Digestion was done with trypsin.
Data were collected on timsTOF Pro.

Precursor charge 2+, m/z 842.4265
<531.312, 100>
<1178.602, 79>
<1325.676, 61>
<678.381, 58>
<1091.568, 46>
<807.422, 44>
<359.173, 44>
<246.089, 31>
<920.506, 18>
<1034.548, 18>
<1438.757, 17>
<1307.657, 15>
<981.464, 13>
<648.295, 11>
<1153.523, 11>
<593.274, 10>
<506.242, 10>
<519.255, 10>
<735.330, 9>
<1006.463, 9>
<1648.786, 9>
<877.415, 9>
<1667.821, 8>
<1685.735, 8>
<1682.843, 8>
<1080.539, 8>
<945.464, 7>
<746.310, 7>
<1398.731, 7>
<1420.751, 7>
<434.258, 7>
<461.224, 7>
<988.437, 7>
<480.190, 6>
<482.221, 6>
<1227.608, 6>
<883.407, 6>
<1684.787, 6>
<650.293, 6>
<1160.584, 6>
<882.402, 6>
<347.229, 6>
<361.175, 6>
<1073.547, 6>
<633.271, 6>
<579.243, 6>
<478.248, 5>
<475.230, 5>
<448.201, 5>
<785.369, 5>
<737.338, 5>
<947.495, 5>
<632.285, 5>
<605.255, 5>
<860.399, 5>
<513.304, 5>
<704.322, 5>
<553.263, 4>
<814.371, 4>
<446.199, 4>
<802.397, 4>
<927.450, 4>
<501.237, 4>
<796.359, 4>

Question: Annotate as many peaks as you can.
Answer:
* 347.229 = y3 +ISK
* 434.258 = y4 +S
* 531.312 = y5 +P
* 678.381 = y6 +F
* 807.422 = y7 +E
* 920.506 = y8 +L
* 1034.548 = y9 +N
* 1091.568 = y10 +G
* 1178.602 = y11 +S
* 1325.676 = y12 +F
* 1438.757 = y13 +I
* 246.089 = b2 +MN
* 359.173 = b3 +I
* 506.242 = b4 +F
* 593.274 = b5 +S
* 650.293 = b6 +G
* 877.415 = b8 +NL
* 1006.463 = b9 +E
* 1153.523 = b10 +F
* 513.304 = y5-H2O
* 1160.584 = y11-H2O
* 1307.657 = y12-H2O
* 1420.751 = y13-H2O
* 632.285 = b6-H2O
* 633.271 = b6-NH3
* 860.399 = b8-NH3
* 478.248 = a4

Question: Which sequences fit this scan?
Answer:
1) MNIFSGNLEFPSISK | 99%

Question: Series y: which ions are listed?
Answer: y3, y4, y5, y6, y7, y8, y9, y10, y11, y12 and y13.

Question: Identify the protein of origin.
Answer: Junctional adhesion molecule A (A0A8C1TZ04, Cyprinus carpio), residues 81 to 95.

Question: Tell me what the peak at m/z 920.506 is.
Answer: The peak at m/z 920.506 comes from y8, that is, the last 8 residues (LEFPSISK), charge 1+.